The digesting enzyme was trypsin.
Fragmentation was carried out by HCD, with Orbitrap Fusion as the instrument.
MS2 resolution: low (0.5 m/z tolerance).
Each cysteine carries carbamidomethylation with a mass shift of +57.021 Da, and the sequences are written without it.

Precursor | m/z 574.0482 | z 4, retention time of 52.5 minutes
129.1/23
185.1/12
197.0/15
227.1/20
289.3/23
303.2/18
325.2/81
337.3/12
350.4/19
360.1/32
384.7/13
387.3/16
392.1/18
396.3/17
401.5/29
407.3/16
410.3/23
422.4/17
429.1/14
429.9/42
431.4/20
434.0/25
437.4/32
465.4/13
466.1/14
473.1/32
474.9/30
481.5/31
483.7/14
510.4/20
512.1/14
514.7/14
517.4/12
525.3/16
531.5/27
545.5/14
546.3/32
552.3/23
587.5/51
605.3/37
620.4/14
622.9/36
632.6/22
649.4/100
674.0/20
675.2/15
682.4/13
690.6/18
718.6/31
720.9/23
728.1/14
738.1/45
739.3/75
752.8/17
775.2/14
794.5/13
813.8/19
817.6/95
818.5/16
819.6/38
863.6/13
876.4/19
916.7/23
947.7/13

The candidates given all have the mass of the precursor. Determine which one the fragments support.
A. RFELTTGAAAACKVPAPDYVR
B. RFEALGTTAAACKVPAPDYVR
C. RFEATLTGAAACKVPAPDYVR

C, peptide RFEATLTGAAACKVPAPDYVR.

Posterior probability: 99%
What each peak is: y3+ = 437.4, y4+ = 552.3, y5+ = 649.4, y7+ = 817.6, y8+ = 916.7, y12++ = 674.0, y14++ = 738.1, b5+ = 605.3, b6+ = 718.6, b6++ = 360.1, b7+ = 819.6, b7++ = 410.3, b8+ = 876.4, b9+ = 947.7, b11++ = 545.5, b14++ = 739.3, b5-H2O+ = 587.5, y7+ 13C = 818.5